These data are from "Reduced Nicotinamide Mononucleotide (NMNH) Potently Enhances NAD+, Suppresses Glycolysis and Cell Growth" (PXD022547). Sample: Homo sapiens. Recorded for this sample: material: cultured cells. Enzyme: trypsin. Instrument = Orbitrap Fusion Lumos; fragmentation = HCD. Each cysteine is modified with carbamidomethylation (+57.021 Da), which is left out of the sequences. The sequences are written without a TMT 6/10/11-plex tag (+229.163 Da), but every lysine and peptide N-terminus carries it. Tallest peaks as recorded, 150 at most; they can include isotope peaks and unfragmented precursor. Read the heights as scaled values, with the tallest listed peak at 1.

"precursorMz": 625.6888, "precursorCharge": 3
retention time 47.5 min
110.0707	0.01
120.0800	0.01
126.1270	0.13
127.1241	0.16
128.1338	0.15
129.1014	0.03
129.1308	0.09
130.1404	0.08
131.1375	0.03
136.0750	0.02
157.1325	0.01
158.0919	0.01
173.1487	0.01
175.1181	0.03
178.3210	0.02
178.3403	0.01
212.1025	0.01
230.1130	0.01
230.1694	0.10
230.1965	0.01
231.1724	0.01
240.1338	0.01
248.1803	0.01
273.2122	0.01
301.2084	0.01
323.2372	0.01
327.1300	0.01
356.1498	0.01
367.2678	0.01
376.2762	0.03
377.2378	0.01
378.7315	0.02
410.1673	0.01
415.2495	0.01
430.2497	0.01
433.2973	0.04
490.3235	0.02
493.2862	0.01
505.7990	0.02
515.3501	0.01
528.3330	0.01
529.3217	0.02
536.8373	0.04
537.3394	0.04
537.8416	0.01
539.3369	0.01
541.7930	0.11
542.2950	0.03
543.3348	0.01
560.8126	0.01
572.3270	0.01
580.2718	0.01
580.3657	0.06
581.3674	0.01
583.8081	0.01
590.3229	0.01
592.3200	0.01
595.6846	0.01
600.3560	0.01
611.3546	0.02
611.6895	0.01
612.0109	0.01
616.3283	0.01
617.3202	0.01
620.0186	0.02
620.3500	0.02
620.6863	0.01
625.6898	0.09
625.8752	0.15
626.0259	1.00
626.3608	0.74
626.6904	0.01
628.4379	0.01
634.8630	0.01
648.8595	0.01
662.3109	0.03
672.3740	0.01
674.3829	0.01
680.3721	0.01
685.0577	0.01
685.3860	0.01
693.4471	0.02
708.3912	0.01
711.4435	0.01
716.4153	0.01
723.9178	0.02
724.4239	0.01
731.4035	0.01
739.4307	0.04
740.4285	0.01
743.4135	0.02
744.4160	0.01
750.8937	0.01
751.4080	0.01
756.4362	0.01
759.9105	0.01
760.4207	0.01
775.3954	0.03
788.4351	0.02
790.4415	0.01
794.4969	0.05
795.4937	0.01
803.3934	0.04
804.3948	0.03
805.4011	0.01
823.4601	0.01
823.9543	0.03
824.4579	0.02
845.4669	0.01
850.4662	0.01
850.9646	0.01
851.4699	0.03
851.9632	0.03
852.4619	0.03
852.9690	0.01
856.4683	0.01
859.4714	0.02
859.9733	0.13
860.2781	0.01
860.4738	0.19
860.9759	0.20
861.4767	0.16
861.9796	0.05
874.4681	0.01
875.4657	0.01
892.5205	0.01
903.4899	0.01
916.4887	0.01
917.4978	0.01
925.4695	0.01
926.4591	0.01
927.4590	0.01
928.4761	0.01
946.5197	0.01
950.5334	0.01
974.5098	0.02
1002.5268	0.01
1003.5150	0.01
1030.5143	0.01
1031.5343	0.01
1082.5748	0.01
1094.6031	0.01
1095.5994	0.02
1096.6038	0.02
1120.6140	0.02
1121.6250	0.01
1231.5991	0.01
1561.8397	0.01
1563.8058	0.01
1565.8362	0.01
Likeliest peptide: GQLCDLNAELKR - 90%
PTMs: only the fixed ones; Molecular formula: C74[13C]8H141N21[15N]2O24S; Calculated monoisotopic mass: 1874.0450 Da; Cleavages seen: 7 of 11; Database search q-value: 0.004; Source protein: Kinesin-like protein KIFC1 (KIFC1, Q9BW19); Protein positions: 141-152; Protein's organism: Homo sapiens; Order taken from the database: G1-Q2, C4-D5, A8-E9, L10-K11
Matched peaks:
| m/z | ion |
|---|---|
| 126.1270 | reporter |
| 127.1241 | reporter |
| 128.1338 | reporter |
| 129.1308 | reporter |
| 130.1404 | reporter |
| 131.1375 | reporter |
| 158.0919 | y1-NH3 |
| 175.1181 | y1 |
| 230.1694 | whole tag |
| 231.1724 | whole tag M+1 |
| 323.2372 | y3(2+) |
| 415.2495 | b2 |
| 515.3501 | y2-NH3 |
| 528.3330 | b3 |
| 536.8373 | y7(2+) |
| 537.3394 | y7(2+) M+1 |
| 537.8416 | y7(2+) M+2 |
| 620.0186 | prec-NH3(3+) |
| 620.3500 | prec-NH3(3+) M+1 |
| 620.6863 | prec-NH3(3+) M+2 |
| 625.6898 | prec(3+) |
| 628.4379 | y3-NH3 |
| 775.3954 | a5 |
| 803.3934 | b5 |
| 804.3948 | b5 M+1 |
| 805.4011 | b5 M+2 |
| 850.9646 | b11(2+) |
| 916.4887 | b6 |
| 1002.5268 | a7 |
| 1030.5143 | b7 |